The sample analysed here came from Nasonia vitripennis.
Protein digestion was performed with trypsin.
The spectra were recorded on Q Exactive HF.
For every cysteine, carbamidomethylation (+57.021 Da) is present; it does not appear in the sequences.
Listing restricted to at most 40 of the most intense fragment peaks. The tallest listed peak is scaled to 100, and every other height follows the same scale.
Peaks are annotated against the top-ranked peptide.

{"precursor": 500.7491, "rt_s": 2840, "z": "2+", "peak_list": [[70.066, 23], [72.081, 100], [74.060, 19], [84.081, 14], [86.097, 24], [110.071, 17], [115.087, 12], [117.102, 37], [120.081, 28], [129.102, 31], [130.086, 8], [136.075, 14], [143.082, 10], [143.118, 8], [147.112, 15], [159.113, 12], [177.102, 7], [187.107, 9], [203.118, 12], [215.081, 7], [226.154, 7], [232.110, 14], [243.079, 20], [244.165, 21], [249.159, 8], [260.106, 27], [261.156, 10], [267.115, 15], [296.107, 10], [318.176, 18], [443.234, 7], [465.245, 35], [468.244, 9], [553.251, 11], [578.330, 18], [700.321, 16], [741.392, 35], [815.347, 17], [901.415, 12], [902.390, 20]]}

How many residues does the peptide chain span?
Peptide length = 8 residues.

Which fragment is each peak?
147.112 y1, 261.156 y2, 318.176 y3, 465.245 y4, 578.330 y5, 741.392 y6, 901.415 y7, 260.106 b2, 129.102 y1-H2O, 130.086 y1-NH3, 232.110 a2, 72.081 Imm-V, 84.081 Imm-K-NH3, 86.097 Imm-L/I, 120.081 Imm-F, 136.075 Imm-Y

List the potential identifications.
- VCYIFGNK 99%

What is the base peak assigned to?
m/z 72.081 is Imm-V: the immonium ion of valine.

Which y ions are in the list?
y1, y2, y3, y4, y5, y6 and y7.

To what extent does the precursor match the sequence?
The deviation from the calculated m/z of 500.7497 is -1.1 ppm.